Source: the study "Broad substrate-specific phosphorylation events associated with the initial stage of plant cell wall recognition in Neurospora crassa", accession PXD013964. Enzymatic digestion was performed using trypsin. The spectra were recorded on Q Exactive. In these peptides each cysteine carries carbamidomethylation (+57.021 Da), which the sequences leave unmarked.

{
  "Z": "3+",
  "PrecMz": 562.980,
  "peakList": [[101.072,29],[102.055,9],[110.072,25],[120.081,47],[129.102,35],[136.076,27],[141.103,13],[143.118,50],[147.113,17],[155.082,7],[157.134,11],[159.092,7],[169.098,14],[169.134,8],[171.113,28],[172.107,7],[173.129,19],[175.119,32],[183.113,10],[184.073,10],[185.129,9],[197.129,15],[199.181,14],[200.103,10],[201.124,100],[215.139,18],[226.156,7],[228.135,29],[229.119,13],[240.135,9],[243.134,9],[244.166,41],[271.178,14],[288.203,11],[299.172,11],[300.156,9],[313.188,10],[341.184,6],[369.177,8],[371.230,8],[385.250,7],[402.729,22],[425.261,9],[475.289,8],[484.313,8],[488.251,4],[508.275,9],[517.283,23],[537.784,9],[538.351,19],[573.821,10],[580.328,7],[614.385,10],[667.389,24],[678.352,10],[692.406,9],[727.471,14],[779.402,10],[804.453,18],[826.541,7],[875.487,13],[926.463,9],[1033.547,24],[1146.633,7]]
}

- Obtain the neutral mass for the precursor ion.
  The neutral mass is 1685.918 Da, from (m/z − 1.00728) × 3.

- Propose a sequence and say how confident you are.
  DLQALLGTAHELHIR
Reliability: 99%

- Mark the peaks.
  175.119 y(1) | 288.203 y(2) | 425.261 y(3) | 538.351 y(4) | 667.389 y(5) | 804.453 y(6) | 402.729 y(6) 2+ | 875.487 y(7) | 1033.547 y(9) | 517.283 y(9) 2+ | 1146.633 y(10) | 573.821 y(10) 2+ | 229.119 b(2) | 271.178 y(2)-NH3 | 508.275 y(9)-H2O 2+ | 201.124 a(2) | 313.188 internal-LQA | 101.072 immonium Q | 102.055 immonium E | 110.072 immonium H